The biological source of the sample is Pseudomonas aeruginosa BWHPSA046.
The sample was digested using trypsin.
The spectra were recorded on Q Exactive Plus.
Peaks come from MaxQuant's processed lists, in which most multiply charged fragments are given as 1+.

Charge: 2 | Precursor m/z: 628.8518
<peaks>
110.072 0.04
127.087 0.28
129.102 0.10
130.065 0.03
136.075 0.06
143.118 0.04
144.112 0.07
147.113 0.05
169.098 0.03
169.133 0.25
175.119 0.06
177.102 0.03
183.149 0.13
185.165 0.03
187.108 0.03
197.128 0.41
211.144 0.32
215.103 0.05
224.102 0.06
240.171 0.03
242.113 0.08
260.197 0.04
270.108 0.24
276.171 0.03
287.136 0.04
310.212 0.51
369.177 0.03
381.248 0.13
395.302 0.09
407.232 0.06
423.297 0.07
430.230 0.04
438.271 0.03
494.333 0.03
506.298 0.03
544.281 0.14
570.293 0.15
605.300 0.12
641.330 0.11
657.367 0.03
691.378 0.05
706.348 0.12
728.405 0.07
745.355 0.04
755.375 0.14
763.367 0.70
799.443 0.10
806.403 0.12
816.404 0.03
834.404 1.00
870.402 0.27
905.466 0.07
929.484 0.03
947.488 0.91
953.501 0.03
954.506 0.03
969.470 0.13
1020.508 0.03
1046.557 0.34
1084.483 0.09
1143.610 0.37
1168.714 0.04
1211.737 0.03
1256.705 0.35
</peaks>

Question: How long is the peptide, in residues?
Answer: 13 amino acid residues.

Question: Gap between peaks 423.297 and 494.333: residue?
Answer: A gap of 71.036 fits alanine (A), residue mass 71.037.

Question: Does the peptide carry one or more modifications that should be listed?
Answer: No reportable modification.

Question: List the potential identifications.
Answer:
  IPVIAGTGANSTR (prob. 0.99)

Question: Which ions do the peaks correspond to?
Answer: 169.133 internal PV-CO, 175.119 y1+, 183.149 a2+, 197.128 internal PV, 211.144 b2+, 287.136 internal AGTG, 310.212 b3+, 381.248 internal PVIA, 395.302 a4+, 423.297 b4+, 438.271 internal PVIAG, 494.333 b5+, 605.300 y6+, 706.348 y7+, 745.355 y8-H2O+, 763.367 y8+, 834.404 y9+, 929.484 y10-H2O+, 947.488 y10+, 1046.557 y11+, 1143.610 y12+